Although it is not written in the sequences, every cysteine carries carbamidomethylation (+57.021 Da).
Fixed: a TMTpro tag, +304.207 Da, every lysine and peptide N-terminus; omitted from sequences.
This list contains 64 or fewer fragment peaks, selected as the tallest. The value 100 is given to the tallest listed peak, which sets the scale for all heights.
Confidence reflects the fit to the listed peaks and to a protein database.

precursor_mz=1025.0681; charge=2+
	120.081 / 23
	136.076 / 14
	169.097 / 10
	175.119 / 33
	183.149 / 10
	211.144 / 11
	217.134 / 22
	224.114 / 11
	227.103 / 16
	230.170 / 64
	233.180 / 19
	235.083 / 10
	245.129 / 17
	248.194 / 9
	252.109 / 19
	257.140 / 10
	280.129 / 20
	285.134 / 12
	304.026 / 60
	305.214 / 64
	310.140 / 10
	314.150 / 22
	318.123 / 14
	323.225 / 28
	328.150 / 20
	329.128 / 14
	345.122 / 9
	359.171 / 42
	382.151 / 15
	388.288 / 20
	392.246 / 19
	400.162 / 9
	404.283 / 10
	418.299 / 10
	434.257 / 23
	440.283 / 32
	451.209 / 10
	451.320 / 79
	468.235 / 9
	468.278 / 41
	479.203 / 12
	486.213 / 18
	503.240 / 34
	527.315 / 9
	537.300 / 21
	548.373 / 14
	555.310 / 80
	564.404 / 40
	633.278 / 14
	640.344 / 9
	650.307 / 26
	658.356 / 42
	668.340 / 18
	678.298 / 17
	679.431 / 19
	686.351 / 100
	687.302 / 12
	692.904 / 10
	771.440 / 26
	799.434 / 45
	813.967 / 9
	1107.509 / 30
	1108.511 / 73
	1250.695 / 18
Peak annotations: y1 +K 451.320 | y2 +L 564.404 | y3 +D 679.431 | y8 1250.695 | b1 +Y 468.278 | b2 +S 555.310 | b3 +M 686.351 | b4 +L 799.434 | b2-H2O 537.300 | b3-H2O 668.340 | a1 440.283 | a2 527.315 | a3 658.356 | a4 771.440 | internal-PET-H2O 310.140 | internal-PET 328.150 | internal-PETMID 687.302 | imm Y 136.076 | intact tag 305.214
Sequence: YSMLPETMIDLK
How sure: high, 99%
Modified residues: only the fixed ones
Formula: C80[13C]14H155N15[15N]4O26S2
Theoretical neutral mass: 2048.1183 Da
Bonds covered: 7 of 11
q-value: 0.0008
Precursor neutral mass: 2048.122 Da
Peptide ends: one end was not made by the enzyme
Order not shown by the fragments: P5-I9

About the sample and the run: organism=Rattus norvegicus. Recorded for this sample: strain: Wistar (RjHan:WI), male; material: liver; fraction: 1. Cleaved with trypsin. Instrument: Q Exactive HF; fragmentation: HCD.